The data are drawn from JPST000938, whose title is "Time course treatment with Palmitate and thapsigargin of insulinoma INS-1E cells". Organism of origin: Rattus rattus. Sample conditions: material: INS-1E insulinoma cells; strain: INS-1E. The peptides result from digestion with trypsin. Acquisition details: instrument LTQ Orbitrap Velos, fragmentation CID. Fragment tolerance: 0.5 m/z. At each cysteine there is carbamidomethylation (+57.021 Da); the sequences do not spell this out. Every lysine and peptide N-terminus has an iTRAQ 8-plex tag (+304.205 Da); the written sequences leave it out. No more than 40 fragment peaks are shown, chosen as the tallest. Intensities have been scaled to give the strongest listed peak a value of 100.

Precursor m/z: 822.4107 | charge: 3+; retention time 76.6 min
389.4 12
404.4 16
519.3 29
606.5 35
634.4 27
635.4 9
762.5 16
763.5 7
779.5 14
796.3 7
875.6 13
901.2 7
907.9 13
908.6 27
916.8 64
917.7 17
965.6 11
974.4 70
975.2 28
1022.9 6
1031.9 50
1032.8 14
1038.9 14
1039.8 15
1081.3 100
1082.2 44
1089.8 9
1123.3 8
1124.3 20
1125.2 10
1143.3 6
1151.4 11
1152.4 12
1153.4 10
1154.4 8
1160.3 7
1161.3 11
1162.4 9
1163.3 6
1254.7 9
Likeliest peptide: VDDQIYSEFRENFETLR
Assignment confidence: confident
Next best: none in contention
Modifications: only the fixed ones; Monoisotopic mass: 2464.2177 Da; Mass error: -3.0 ppm; Bond coverage: 11 of 16; Order not shown by the fragments: Y6-E8, F9-R10, F13-E14, L16-R17
Annotation:
y3	389.4
y6	779.5
y7	908.6
y12(2+)	796.3
y14(2+)	916.8
y15(2+)	974.4
y16(2+)	1031.9
b1	404.4
b2	519.3
b3	634.4
b4	762.5
b5	875.6
b8	1254.7
b12(2+)	901.2
b15(2+)	1089.8
y9(2+) or a3	606.5
b3 isotope	635.4
b4 isotope	763.5